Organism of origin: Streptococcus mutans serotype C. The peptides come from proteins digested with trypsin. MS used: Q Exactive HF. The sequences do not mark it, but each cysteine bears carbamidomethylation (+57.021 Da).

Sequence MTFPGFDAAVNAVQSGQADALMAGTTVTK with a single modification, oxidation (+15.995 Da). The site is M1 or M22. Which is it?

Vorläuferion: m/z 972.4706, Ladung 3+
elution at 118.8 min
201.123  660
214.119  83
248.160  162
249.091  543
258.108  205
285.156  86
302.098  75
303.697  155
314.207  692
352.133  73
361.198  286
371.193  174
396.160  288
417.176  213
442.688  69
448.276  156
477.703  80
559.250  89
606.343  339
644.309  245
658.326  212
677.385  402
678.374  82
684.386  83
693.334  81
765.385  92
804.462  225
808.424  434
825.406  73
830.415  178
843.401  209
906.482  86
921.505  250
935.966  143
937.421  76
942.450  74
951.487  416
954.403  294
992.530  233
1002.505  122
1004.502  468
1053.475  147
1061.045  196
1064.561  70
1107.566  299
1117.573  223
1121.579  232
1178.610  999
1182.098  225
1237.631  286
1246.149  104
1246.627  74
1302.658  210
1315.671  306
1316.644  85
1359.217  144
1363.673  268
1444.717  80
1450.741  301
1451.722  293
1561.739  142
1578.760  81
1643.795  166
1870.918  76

It is M1, and not M22, that fits b_2 at 249.091, y_8 at 808.424 and y_12 at 1178.610. With the modification at M1, the peptide reads M(+15.99)TFPGFDAAVNAVQSGQADALMAGTTVTK.

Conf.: 99%
Fragment annotation:
248.160  y_2
249.091  b_2
258.108  int. DAA
285.156  int. AVN
371.193  int. ADAL
396.160  b_3
417.176  int. PGFD
448.276  y_4
559.250  int. PGFDAA
606.343  y_6
677.385  y_7
808.424  y_8
830.415  y_17-H2O++
921.505  y_9
954.403  b_9
992.530  y_10
1053.475  b_10
1107.566  y_11
1178.610  y_12
1363.673  y_14
1450.741  y_15
1561.739  y_16-NH3
1578.760  y_16